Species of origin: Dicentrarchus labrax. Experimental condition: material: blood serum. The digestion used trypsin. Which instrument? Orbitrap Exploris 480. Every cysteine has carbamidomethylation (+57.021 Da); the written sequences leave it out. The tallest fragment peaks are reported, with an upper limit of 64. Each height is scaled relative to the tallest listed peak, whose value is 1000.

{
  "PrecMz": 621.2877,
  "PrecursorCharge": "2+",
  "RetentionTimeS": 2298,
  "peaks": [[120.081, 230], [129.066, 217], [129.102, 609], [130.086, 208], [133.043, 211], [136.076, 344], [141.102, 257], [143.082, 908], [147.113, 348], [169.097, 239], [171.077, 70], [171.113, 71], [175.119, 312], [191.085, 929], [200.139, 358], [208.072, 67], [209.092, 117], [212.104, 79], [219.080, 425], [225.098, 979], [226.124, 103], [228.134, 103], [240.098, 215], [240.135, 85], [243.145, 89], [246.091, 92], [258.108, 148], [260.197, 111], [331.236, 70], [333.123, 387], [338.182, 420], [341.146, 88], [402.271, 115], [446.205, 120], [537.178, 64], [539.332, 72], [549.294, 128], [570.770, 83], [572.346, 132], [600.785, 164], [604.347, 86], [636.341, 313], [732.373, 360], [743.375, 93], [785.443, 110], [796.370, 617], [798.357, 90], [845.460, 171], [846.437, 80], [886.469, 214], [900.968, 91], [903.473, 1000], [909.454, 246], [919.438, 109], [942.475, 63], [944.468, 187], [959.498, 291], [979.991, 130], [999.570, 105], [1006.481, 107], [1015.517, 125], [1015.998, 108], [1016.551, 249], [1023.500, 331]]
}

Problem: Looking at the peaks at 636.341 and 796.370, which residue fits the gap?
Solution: The separation is 160.029, consistent with cysteine (C) with carbamidomethylation at residue mass 160.031.

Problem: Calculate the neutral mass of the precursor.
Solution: Multiplying (m/z − 1.00728) by 2 gives a neutral mass of 1240.561 Da.

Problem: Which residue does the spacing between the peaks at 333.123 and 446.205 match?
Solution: The distance between the peaks is 113.082, which fits the residue mass of leucine or isoleucine (L/I), 113.084.

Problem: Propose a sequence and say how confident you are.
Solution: SMNLCSM(ox)AALK - almost certain

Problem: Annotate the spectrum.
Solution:
147.113  y1 +K
260.197  y2 +L
331.236  y3 +A
402.271  y4 +A
636.341  y6 +SM(ox)
796.370  y7 +C
909.454  y8 +L
1023.500  y9 +N
219.080  b2 +SM
333.123  b3 +N
446.205  b4 +L
129.102  y1-H2O
130.086  y1-NH3
732.373  y7-CH4SO
845.460  y8-CH4SO
959.498  y9-CH4SO
191.085  a2
133.043  imm C(cam)

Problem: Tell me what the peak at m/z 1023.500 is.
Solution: m/z 1023.500: y9, the last 9 residues (NLCSMAALK), charge 1+.

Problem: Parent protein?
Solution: Complement component 6, duplicate 2 (LOC127370008, A0A8C4NZE6), residues 1008 to 1018.

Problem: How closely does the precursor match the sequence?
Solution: The error is -0.4 ppm, given a calculated m/z of 621.2880.